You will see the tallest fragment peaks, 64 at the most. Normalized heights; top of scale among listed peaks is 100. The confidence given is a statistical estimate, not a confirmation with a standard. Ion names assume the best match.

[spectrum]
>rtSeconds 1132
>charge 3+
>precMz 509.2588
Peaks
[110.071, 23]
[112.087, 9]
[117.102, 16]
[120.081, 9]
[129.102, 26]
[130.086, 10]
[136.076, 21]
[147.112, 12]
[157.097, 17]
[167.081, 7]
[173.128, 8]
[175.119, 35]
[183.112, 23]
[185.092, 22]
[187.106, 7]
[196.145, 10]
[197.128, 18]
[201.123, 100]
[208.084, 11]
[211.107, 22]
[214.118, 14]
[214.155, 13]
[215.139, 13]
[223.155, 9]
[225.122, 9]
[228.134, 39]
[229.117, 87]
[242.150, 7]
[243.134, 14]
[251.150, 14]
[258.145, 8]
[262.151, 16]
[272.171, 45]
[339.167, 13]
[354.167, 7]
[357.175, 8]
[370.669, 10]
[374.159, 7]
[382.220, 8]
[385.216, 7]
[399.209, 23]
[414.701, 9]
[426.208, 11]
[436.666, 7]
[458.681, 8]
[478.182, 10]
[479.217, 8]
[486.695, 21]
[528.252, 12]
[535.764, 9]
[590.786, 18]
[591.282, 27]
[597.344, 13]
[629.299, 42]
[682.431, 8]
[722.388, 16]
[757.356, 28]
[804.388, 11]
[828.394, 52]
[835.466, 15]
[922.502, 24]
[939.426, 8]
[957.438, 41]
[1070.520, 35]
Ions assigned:
  175.119 y1
  262.151 y2
  399.209 y3
  528.252 y4
  629.299 y5
  757.356 y6
  828.394 y7
  414.701 y7++
  957.438 y8
  479.217 y8++
  1070.520 y9
  535.764 y9++
  229.117 b2
  370.669 y6-NH3++
  939.426 y8-H2O
  590.786 y10-H2O++
  591.282 y10-NH3++
  211.107 b2-H2O
  201.123 a2
  214.155 internal QL-CO
  215.139 internal LE-CO
  225.122 internal LE-H2O
  228.134 internal VQ
  242.150 internal QL
  243.134 internal LE
  339.167 internal EVQ-H2O
  357.175 internal EVQ
  110.071 Imm-H
  112.087 Imm-R-NH3
Shortlist: {"VEVQLEAQTEHSR": "99%"}
Formula: C63H104N20O24; Theoretical neutral mass: 1524.7532 Da; Precursor mass error: +0.9 ppm; Intensity explained: 60%; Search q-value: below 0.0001; Measured neutral mass: 1524.755 Da

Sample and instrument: enzyme=trypsin. Peptides were fragmented with HCD and the spectra were recorded on Q Exactive.